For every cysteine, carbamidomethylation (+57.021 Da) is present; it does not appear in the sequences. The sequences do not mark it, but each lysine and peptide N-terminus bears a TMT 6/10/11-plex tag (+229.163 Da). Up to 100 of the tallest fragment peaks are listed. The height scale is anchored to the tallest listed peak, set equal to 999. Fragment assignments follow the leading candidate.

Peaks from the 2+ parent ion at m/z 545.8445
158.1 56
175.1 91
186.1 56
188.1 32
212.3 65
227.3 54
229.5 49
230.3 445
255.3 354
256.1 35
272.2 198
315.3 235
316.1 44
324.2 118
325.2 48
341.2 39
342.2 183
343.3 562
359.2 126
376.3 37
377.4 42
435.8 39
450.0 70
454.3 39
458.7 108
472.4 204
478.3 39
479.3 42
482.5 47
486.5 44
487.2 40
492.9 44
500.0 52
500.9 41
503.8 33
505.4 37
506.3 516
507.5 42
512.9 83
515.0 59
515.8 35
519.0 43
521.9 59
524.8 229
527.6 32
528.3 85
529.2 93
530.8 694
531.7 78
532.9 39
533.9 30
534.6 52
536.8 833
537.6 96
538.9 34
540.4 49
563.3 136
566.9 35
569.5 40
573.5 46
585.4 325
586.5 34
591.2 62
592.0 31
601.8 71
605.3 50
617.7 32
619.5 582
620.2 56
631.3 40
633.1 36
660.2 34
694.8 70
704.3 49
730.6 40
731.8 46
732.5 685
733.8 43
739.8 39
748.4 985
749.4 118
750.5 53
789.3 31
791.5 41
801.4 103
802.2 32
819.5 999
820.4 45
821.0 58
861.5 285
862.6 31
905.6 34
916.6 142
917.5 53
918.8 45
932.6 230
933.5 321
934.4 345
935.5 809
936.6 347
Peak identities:
y1-17 158.1
y1 175.1
y3-18 341.2
y3-17 342.2
b1 or y3 359.2
b2 or y4 472.4
precursor-18^2+ 536.8
y5 or b3 619.5
y6 732.5
b6 916.6
b6 isotope 917.5
First choice: ELFLLAR (prob. 0.60)

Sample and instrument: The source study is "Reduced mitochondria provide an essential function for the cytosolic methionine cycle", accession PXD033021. Origin (species): Paratrimastix pyriformis. The sample: material: cells; tmt channels: differential centrifugation subcellular fractions (LOPIT). The proteins were cleaved with trypsin. Setup: Orbitrap Fusion, CID. Low-resolution MS/MS; allow 0.5 m/z on fragment masses.